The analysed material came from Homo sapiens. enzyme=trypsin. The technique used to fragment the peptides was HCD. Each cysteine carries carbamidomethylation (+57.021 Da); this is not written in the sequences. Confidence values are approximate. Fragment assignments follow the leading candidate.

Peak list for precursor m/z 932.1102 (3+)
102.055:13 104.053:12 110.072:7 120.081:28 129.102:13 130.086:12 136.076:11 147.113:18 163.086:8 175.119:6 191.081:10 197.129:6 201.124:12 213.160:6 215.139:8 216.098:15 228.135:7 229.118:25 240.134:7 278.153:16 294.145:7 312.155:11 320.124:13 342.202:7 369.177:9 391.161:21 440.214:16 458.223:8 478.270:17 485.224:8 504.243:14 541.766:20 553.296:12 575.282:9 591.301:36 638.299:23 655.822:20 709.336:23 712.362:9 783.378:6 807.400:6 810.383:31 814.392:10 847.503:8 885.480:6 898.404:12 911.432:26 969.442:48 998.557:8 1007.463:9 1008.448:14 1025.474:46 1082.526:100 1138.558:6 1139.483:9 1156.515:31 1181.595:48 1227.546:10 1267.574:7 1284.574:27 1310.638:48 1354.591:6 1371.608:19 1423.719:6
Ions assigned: 147.113 = y1 +K, 278.153 = y2 +M, 478.270 = y4 +SL, 638.299 = y5 +C, 709.336 = y6 +A, 810.383 = y7 +T, 911.432 = y8 +T, 1025.474 = y9 +N, 1156.515 = y10 +M, 1227.546 = y11 +A, 1284.574 = y12 +G, 1371.608 = y13 +S, 191.081 = b1 +(+43.01)-F, 320.124 = b2 +E, 391.161 = b3 +A, 504.243 = b4 +L, 575.282 = b5 +A, 783.378 = b7 +AH, 898.404 = b8 +D, 969.442 = b9 +A, 485.224 = b9^2+, 1082.526 = b10 +L, 541.766 = b10^2+, 1181.595 = b11 +V, 591.301 = b11^2+, 1310.638 = b12 +E, 655.822 = b12^2+, 1423.719 = b13 +L, 712.362 = b13^2+, 129.102 = y1-H2O, 130.086 = y1-NH3, 1007.463 = y9-H2O, 1008.448 = y9-NH3, 1139.483 = y10-NH3, 1354.591 = y13-NH3, 163.086 = a1, 201.124 = internal-LS, 213.160 = internal-LV, 216.098 = internal-NT, 229.118 = internal-VE, 342.202 = internal-LVE, 102.055 = imm(E), 104.053 = imm(M), 110.072 = imm(H), 120.081 = imm(F)
Best hit: (+43.01)-FEALAAHDALVELSGAMNTTACSLMK, probability 99%
Mods: carbamylation on the N-terminus
Monoisotopic mass: 2793.3136 Da
Bonds covered: 23 of 25
Taxon: Homo sapiens
Order taken from the database: A6-H7, S23-L24